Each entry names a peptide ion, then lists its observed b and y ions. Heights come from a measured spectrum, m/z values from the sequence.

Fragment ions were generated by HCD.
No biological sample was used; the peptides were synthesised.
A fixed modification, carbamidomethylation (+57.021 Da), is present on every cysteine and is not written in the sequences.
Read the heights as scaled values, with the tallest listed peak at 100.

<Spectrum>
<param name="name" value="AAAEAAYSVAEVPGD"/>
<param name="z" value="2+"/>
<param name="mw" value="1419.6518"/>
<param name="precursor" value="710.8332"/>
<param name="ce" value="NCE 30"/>
<m_z>134.045 143.081 191.066 214.119 288.119 343.161 387.187 414.198 485.235 648.299 735.331 834.399 905.436 1034.479</m_z>
<abundance>1 1 1 2 100 4 7 4 6 5 3 3 3 3</abundance>
<assignment>"y1" "b2" "y2" "b3" "y3" "b4" "y4" "b5" "b6" "b7" "b8" "b9" "b10" "b11"</assignment>
</Spectrum>

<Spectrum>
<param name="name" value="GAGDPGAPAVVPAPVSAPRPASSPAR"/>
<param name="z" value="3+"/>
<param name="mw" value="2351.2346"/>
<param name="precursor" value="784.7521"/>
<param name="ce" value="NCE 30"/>
<m_z>129.066 172.108 175.119 186.087 301.114 398.167 455.188 526.226 646.857 730.902 780.436 829.970 865.489 892.452 914.015 949.534 978.045 1026.571</m_z>
<abundance>1 2 1 1 4 3 2 31 2 38 15 8 5 1 100 3 5 7</abundance>
<assignment>"b2" "y3++" "y1" "b3" "b4" "b5" "b6" "b7" "y13++" "y15++" "y16++" "y17++" "y18++" "b11" "y19++" "y20++" "y21++" "y22++"</assignment>
</Spectrum>

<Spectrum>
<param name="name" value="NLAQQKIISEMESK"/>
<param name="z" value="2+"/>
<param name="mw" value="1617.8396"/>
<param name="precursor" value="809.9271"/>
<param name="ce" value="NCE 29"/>
<m_z>147.113 228.134 234.145 299.171 363.187 494.228 555.289 696.364 710.303 752.906 796.468 823.387 909.552 936.471 1064.566 1125.626 1192.624 1320.683 1385.709 1391.720</m_z>
<abundance>25 100 92 50 8 33 17 67 67 17 50 50 42 67 50 17 42 17 25 17</abundance>
<assignment>"y1" "b2" "y2" "b3" "y3" "y4" "b5" "y12++" "y6" "y13++" "b7" "y7" "b8" "y8" "y9" "b10" "y10" "y11" "b12" "y12"</assignment>
</Spectrum>

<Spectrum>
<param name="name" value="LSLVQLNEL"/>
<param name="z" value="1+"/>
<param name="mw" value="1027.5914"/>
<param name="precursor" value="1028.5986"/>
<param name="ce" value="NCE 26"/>
<m_z>201.123 261.145 314.207 375.187 413.276 488.271 541.334 616.330 654.419 715.398 768.461 828.483 897.504</m_z>
<abundance>7 5 34 15 50 17 100 77 81 19 34 10 86</abundance>
<assignment>"b2" "y2" "b3" "y3" "b4" "y4" "b5" "y5" "b6" "y6" "b7" "y7" "b8"</assignment>
</Spectrum>

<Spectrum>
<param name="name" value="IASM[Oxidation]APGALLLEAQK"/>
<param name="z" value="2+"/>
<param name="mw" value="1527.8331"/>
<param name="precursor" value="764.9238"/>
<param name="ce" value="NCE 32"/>
<m_z>147.113 185.128 272.160 275.171 346.208 419.196 475.251 490.233 520.311 555.830 588.335 701.419 715.344 814.503 828.428 885.540 942.562 1039.615 1110.652 1344.719</m_z>
<abundance>4 9 6 3 9 6 11 5 13 3 10 9 1 7 2 4 11 100 21 3</abundance>
<assignment>"y1" "b2" "b3" "y2" "y3" "b4" "y4" "b5" "y10++" "y11++" "y5" "y6" "b8" "y7" "b9" "y8" "y9" "y10" "y11" "y13"</assignment>
</Spectrum>